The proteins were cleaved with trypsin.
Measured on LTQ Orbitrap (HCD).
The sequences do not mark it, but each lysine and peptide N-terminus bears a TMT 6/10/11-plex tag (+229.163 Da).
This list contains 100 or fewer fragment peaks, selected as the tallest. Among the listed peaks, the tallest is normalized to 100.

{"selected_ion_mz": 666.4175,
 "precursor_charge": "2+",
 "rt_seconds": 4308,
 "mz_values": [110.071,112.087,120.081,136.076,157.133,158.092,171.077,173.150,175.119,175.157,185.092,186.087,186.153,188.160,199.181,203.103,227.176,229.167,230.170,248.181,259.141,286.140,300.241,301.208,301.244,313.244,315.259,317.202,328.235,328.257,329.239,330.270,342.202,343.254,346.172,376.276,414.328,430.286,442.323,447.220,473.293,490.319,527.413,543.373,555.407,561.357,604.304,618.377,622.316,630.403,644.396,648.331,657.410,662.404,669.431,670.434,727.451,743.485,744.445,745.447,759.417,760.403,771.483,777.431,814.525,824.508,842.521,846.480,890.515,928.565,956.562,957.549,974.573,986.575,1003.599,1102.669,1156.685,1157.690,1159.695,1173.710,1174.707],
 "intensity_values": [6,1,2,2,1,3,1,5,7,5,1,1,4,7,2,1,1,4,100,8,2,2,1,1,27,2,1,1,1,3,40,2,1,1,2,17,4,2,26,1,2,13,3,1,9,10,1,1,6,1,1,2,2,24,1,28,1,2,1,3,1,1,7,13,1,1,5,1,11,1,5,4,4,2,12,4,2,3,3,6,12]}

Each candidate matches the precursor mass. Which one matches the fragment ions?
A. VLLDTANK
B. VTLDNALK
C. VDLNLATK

The answer is A. Matching the b and y ions to the spectrum gives 14 for A, 6 for B and 4 for C.

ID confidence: 0.99
Assigned peaks: 158.092 AN-CO internal; 186.087 AN internal; 199.181 LL-CO internal; 227.176 LL internal; 230.170 whole tag; 301.244 a1; 329.239 b1; 342.202 LLD internal; 376.276 y1; 414.328 a2; 442.323 b2; 473.293 y2-NH3; 490.319 y2; 527.413 a3; 555.407 b3; 561.357 y3; 644.396 y4-H2O; 657.410 precursor-H2O^2; 662.404 y4; 670.434 b4; 743.485 a5; 759.417 y5-H2O; 760.403 y5-NH3; 771.483 b5; 777.431 y5; 814.525 a6; 824.508 b6-H2O; 842.521 b6; 890.515 y6; 928.565 a7; 956.562 b7; 986.575 y7-NH3; 1003.599 y7